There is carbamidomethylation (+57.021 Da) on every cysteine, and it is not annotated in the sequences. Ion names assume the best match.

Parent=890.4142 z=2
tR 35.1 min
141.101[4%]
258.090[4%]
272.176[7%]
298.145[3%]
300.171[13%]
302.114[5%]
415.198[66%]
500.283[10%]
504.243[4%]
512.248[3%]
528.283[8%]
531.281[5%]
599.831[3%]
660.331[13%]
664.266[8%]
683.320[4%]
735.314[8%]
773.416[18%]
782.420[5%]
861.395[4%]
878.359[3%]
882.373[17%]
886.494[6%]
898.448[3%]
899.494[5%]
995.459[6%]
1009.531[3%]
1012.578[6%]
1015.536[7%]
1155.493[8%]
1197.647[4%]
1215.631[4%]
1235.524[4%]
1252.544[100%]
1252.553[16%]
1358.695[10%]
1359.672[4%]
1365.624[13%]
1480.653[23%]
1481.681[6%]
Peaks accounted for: 504.243 -> y4 | 664.266 -> y5 +C | 735.314 -> y6 +A | 882.373 -> y7 +F | 995.459 -> y8 +I | 1155.493 -> y9 +C | 1252.544 -> y10 +P | 1365.624 -> y11 +L | 683.320 -> y11++ | 1480.653 -> y12 +D | 300.171 -> b2 +LW | 415.198 -> b3 +D | 528.283 -> b4 +L | 898.448 -> b7 +PCI | 1235.524 -> y10-NH3 | 272.176 -> a2 | 500.283 -> a4 | 258.090 -> int. PC | 302.114 -> int. WD | 512.248 -> int. WDLP
Sequence: LWDLPCIFACENNK [99%]
Elemental formula: C79H118N20O23S2; Mass error: +1.0 ppm; Share of listed intensity explained: 71%; Backbone bonds with an ion: 9 of 13; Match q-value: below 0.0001; Residues the ladder does not order: L1-W2, E11-K14
Further peaks fit a co-eluting peptide: ATGNKVQTVIGQLDDLELIEEQVR [z=3] - 660.331 -> y5 | 773.416 -> y6 | 886.494 -> y7 | 899.494 -> b9 | 1012.578 -> b10 | 1015.536 -> y8

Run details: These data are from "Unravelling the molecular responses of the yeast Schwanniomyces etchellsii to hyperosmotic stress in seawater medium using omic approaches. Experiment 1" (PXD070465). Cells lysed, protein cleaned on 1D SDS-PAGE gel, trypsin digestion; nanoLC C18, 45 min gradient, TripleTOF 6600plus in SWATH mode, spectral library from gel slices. Sample details: organism: Schwanniomyces etchellsii; strain: CECT 11406; material: yeast cells. The enzyme used for digestion was trypsin. MS/MS acquired on TripleTOF 6600+.